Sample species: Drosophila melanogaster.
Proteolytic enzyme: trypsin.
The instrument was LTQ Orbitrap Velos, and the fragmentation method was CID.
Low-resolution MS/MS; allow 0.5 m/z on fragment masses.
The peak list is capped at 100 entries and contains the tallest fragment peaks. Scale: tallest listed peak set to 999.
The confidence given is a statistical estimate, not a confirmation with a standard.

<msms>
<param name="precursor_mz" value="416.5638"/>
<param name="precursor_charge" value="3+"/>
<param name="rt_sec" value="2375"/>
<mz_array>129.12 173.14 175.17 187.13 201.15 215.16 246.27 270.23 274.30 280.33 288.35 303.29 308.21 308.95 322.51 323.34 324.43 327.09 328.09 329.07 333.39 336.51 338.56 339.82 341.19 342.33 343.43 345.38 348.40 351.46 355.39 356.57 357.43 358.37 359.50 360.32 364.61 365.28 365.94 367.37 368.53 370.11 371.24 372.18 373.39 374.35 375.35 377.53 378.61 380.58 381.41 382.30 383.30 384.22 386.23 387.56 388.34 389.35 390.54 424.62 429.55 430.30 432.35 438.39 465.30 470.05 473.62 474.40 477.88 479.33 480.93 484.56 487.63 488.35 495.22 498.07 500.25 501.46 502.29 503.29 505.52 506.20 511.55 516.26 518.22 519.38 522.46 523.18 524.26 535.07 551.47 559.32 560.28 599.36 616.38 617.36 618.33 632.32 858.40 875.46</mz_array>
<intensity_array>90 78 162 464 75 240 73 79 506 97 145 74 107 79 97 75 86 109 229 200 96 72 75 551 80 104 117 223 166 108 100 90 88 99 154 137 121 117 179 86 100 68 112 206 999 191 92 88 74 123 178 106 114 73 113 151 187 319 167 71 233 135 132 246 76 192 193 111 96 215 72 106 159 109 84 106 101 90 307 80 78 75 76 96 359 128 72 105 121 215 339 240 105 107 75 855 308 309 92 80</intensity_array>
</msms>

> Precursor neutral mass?
The m/z less the proton mass (1.00728), all multiplied by 3, is 1246.670 Da.

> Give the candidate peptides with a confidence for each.
- KFLENGGEVVR - 99%

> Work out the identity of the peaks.
y1 at 175.17, y2 at 274.30, y3 at 373.39, y3^2+ at 187.13, y4 at 502.29, y5 at 559.32, y5^2+ at 280.33, y6 at 616.38, y6^2+ at 308.95, y7^2+ at 365.94, y8^2+ at 430.30, b3 at 389.35, b4 at 518.22, b5 at 632.32, b6^2+ at 345.38, b8 at 875.46, b8^2+ at 438.39, b3-H2O at 371.24, b4-H2O at 500.25, y3 M+1 at 374.35, y4 M+1 at 503.29, b4 M+1 at 519.38

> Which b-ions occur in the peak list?
b3, b4, b5, b6 and b8.

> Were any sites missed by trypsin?
1 found, after K1.